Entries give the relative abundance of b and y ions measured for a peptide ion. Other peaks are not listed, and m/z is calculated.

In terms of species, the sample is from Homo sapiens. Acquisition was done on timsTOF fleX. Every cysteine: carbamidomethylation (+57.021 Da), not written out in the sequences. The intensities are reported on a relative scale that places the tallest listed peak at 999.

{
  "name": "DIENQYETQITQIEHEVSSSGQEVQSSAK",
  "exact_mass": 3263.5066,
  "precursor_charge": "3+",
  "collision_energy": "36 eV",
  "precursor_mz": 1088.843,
  "peaks": [[472.204,548,"b4"],[600.262,609,"b5"],[619.341,865,"y6"],[763.326,353,"b6"],[780.368,646,"y15++"],[844.890,585,"y16++"],[892.368,573,"b7"],[901.432,426,"y17++"],[933.464,999,"y9"],[993.416,451,"b8"],[1015.985,865,"y19++"],[1035.984,597,"b17++"],[1072.527,439,"y20++"],[1107.528,390,"y11"],[1187.080,463,"y22++"],[1333.133,500,"y24++"],[1373.128,585,"b24++"],[1397.162,621,"y25++"],[1463.665,231,"b12"]]
}

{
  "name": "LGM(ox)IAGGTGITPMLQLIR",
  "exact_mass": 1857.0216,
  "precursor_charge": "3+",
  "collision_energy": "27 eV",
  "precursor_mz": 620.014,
  "peaks": [[318.148,229,"b3"],[401.287,412,"y3"],[435.765,648,"y7++"],[486.289,999,"y8++"],[502.269,427,"b5"],[529.346,450,"y4"],[571.342,297,"y10++"],[616.312,191,"b7"],[642.430,160,"y5"],[717.360,381,"b8"],[773.470,229,"y6"],[774.381,252,"b9"],[870.523,572,"y7"],[887.466,442,"b10"],[971.571,374,"y8"],[988.513,458,"b11"],[1216.606,92,"b13"]]
}

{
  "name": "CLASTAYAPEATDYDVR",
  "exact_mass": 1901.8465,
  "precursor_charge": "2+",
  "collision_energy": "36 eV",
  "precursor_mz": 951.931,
  "peaks": [[345.159,505,"b3"],[389.214,566,"y3"],[432.191,330,"b4"],[533.239,639,"b5"],[604.276,855,"b6"],[667.305,453,"y5"],[767.339,484,"b7"],[768.352,556,"y6"],[838.376,999,"b8"],[839.389,453,"y7"],[1065.485,608,"y9"],[1136.522,412,"y10"],[1299.585,124,"y11"],[1370.622,525,"y12"],[1471.670,103,"y13"],[1558.702,247,"y14"]]
}

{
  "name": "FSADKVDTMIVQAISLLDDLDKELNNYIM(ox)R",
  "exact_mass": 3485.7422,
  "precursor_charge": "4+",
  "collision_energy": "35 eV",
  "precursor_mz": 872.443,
  "peaks": [[435.238,403,"y3"],[554.771,356,"b10++"],[598.302,364,"y4"],[604.305,643,"b11++"],[656.322,666,"y10++"],[668.334,449,"b12++"],[703.853,999,"b13++"],[712.345,410,"y5"],[760.395,743,"b14++"],[770.377,441,"y12++"],[803.911,589,"b15++"],[826.388,387,"y6"],[827.891,380,"y13++"],[864.410,186,"b8"],[884.433,844,"y14++"],[940.975,341,"y15++"],[974.508,294,"b18++"],[984.491,565,"y16++"],[995.450,372,"b9"],[1041.033,534,"y17++"],[1068.514,302,"y8"],[1076.551,434,"y18++"],[1108.534,503,"b10"],[1140.581,550,"y19++"],[1190.115,929,"y20++"],[1196.609,240,"y9"],[1207.603,70,"b11"],[1246.657,248,"y21++"],[1274.646,318,"b23++"],[1519.782,612,"b14"]]
}